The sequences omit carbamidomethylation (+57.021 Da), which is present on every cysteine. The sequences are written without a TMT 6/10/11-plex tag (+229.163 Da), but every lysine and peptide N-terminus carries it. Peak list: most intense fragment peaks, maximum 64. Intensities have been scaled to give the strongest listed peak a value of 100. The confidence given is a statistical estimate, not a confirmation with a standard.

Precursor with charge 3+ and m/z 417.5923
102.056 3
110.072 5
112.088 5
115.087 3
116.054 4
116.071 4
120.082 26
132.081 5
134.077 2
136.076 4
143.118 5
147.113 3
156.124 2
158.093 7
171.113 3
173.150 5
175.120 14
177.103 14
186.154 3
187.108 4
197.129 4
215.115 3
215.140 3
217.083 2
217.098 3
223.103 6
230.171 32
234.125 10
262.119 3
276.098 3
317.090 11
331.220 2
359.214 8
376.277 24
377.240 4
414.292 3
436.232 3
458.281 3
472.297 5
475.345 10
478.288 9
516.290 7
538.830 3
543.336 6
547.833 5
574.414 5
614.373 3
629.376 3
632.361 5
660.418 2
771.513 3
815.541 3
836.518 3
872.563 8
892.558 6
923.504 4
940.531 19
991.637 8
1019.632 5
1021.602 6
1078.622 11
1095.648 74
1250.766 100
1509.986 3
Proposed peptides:
1. EVKGFGR (80%)
Neutral mass: 1249.755 Da
What each peak is: 102.056 -> imm. E | 112.088 -> imm. R-NH3 | 120.082 -> imm. F | 158.093 -> y1-NH3 | 175.120 -> y1 | 215.115 -> y2-NH3 | 230.171 -> whole tag | 331.220 -> a1 | 359.214 -> b1 | 436.232 -> y4 | 458.281 -> b2 | 538.830 -> b6²⁺ | 815.541 -> b3 | 872.563 -> b4 | 892.558 -> y6 | 991.637 -> a5 | 1019.632 -> b5 | 1250.766 -> prec

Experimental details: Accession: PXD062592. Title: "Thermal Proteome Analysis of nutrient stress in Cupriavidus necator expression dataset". Organism(s): Cupriavidus necator H16. Sample details: strain: H16; material: cells. Cleaved with trypsin. The mass spectrometer was Q Exactive. Where isotope peaks gave a fragment's charge, it was converted to its singly charged m/z.